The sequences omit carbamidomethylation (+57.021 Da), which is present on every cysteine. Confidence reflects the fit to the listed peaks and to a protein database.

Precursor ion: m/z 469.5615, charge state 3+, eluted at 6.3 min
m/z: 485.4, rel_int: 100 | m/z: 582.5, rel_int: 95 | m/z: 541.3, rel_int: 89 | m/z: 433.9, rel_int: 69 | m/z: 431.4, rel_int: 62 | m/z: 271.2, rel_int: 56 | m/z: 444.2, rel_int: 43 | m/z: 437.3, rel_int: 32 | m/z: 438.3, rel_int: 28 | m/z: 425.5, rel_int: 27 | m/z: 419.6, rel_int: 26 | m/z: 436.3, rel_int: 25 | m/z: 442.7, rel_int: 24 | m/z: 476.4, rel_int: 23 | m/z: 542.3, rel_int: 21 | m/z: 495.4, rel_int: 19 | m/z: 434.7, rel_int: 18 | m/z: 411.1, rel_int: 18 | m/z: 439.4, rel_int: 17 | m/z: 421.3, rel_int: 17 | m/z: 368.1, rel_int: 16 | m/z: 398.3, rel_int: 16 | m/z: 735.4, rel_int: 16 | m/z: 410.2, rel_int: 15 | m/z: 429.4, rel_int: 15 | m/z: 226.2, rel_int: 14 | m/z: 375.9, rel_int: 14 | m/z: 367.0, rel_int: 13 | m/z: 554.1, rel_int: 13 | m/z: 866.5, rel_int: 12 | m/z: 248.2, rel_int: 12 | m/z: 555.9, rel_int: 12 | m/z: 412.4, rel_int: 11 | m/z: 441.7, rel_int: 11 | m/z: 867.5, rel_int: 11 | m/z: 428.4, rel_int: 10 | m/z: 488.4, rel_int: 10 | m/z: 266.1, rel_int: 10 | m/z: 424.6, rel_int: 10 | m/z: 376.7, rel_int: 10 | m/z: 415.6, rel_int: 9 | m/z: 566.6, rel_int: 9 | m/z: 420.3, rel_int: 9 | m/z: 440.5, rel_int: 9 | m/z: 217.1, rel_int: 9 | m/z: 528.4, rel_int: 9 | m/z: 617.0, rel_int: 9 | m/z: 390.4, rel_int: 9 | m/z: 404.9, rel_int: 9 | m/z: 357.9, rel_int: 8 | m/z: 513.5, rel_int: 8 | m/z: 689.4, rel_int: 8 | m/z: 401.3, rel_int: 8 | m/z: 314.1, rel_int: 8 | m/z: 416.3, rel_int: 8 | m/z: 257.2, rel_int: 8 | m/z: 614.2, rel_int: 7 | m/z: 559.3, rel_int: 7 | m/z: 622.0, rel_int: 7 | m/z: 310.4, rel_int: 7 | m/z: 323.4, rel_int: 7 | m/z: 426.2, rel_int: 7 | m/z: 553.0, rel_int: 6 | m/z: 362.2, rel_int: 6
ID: DKGHPHGHPPGS[+27.9949]R (confidence 0.85)
Mods: formylation on S12 | Calculated mass: 1405.6599 Da | Error: +1.9 ppm | Bonds covered: 9 of 12 | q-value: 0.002 | Organism: Mus musculus | Order not fixed by the main ion series: P5-H6, G7-H8, P10-G11
Peak labels: y_4 (444.2), y_5 +P (541.3), y_5++ (271.2), y_7 +GH (735.4), y_9++ +PH (485.4), y_10++ +H (554.1), y_11++ +G (582.5), y_12+++ +K (431.4), b_8 (866.5), b_8++ (433.9), b_11++ +PPG (559.3), b_12++ +S[+27.9949] (617.0), b_2-H2O (226.2), y_5 isotope (542.3)

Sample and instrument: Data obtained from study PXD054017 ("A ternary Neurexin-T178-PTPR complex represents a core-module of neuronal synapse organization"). The study's record names Mus musculus and Rattus norvegicus. Conditions of this sample: material: brain membrane fraction; treatment: affinity purification with anti-NRX1-3; method: Orbitrap Elite, CID top10. Protease: trypsin. Method used for fragmentation: CID. The fragment scans are low resolution (about ±0.5 m/z).